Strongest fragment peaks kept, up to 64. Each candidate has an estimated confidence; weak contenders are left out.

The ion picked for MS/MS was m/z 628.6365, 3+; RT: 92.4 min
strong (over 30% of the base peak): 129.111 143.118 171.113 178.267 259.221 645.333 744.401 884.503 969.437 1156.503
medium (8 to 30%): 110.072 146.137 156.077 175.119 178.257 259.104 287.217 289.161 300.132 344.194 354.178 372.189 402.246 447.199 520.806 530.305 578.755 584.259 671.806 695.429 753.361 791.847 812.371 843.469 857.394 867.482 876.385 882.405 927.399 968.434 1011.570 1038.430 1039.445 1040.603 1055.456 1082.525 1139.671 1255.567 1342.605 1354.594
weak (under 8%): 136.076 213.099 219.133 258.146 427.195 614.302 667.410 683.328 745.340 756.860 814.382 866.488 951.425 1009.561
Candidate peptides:
- VASGGGLSVTQDEVHFSGH (99%)
Formula: C80H122N24O29
Monoisotopic mass: 1882.8810 Da
Precursor error: +3.6 ppm
Intensity explained: 36%
Precursor neutral mass: 1882.888 Da
Ion assignments:
m/z 1156.503: y10
m/z 143.118: a2
m/z 171.113: b2
m/z 584.259: y5
m/z 578.755: y10^2+
m/z 1342.605: y12
m/z 927.399: y8
m/z 671.806: y12^2+
m/z 344.194: a5
m/z 156.077: y1
m/z 447.199: y4
m/z 857.394: y17^2+
m/z 259.104: internal-SGGG
m/z 1055.456: y9
m/z 372.189: b5
m/z 1038.430: y9-17
m/z 300.132: y3
m/z 1255.567: y11
m/z 812.371: y7
m/z 110.072: Imm-H
m/z 354.178: b5-18
m/z 258.146: b3
m/z 683.328: y6
m/z 756.860: y14^2+
m/z 213.099: y2

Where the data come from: The sample originates from Rhizobium etli CFN 42. Cells lysed in urea/CHAPS, reduced, alkylated with IAA, ethanol-precipitated, lysines chemically acetylated, trypsin-digested, SDC removed; nano-LC-MS/MS on Orbitrap, MaxQuant label-free identification. Conditions of this sample: strain: CFN42; material: free-living cells; setting: free-living culture; time: 6 h growth; medium: minimal medium with ammonium chloride and succinate. The protease used was trypsin. Peptides were fragmented with HCD and the spectra were recorded on LTQ.